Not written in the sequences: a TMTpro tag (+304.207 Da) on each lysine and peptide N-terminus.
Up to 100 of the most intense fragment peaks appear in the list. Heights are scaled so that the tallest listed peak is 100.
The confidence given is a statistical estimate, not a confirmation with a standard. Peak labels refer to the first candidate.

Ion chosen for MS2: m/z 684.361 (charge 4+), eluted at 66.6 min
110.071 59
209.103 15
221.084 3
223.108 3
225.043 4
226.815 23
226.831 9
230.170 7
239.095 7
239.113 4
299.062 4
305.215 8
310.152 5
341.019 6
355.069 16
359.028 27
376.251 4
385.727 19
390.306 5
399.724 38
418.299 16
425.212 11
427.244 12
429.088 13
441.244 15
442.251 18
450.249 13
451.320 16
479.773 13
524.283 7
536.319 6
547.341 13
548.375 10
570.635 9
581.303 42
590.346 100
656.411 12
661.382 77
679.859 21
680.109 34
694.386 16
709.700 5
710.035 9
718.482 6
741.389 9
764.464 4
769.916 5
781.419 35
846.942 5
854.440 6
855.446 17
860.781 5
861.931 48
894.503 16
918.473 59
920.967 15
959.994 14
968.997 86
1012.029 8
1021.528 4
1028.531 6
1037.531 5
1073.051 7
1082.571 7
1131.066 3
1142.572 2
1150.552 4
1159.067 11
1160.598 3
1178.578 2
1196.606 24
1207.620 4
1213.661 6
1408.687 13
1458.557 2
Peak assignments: y3+ +SYR 425.212; y4+ +V 524.283; y5+ +G 581.303; y6+ +L 694.386; y7+ +S 781.419; y8+ +L 894.503; y10+ +GM 1082.571; y11+ +N 1196.606; y13+ +PD 1408.687; y16++ +GTR 861.931; y17++ +I 918.473; y18++ +T 968.997; y19++ +H 1037.531; y20++ +A 1073.051; y22++ +GD 1159.067; b1+ +I 418.299; b3+ +GD 590.346; b4+ +A 661.382; b5++ +H 399.724; b6++ +T 450.249; b12++ 769.916; b14++ +NG 855.446; b14+++ 570.635; b15++ +M 920.967; y18-H2O++ 959.994; y22-NH3++ 1150.552; b6-H2O++ 441.244; a1+ 390.306; parent-H2O++++ 679.859; parent-NH3++++ 680.109; AH internal 209.103; HT internal 239.113; AHT internal 310.152; H immonium 110.071; cleaved tag 305.215
Possible peptides:
1. IGDAHTIGTRPDNGMLSLGVSYR [very high]
Modified residues: only the fixed ones | Chemical formula: C111[13C]7H193N33[15N]2O37S | Calculated mass: 2733.4193 Da | Intensity explained: 72% | Cleavages seen: 16 of 22 | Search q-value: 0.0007 | Precursor neutral mass: 2733.415 Da | Termini: one end was not made by the enzyme | Order not shown by the fragments: G2-D3, G8-R10, P11-D12, S21-R23

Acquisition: Digest: trypsin. Spectrometer: Orbitrap Fusion Lumos.